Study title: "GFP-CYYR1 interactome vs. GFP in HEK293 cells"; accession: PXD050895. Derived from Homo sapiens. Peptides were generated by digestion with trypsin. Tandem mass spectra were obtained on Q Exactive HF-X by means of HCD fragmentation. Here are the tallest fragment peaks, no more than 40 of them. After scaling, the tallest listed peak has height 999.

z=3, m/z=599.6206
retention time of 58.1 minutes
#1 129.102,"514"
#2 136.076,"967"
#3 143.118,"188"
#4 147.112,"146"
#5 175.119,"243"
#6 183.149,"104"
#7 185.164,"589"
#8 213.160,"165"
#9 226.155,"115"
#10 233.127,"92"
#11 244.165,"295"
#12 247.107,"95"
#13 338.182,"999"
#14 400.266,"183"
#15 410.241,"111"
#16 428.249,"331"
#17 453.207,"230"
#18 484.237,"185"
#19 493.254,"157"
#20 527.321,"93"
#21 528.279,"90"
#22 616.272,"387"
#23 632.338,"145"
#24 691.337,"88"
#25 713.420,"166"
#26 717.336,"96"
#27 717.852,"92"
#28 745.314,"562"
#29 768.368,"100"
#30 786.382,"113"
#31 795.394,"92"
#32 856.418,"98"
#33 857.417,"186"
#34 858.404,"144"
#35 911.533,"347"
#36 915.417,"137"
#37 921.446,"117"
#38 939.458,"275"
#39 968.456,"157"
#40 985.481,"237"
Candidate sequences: {"KLFGEGYSGLEYDYR": "almost certain, 99%"}
Calculated monoisotopic mass: 1795.8417 Da; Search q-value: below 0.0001; Observed mass: 1795.840 Da; Order not shown by the fragments: K1-G6
What each peak is:
y1 +R 175.119
y2 +Y 338.182
y3 +D 453.207
y4 +Y 616.272
y5 +E 745.314
y6 +L 858.404
y7 +G 915.417
b6 632.338
b7 +Y 795.394
b9 +SG 939.458
b9-18 921.446
Y immonium 136.076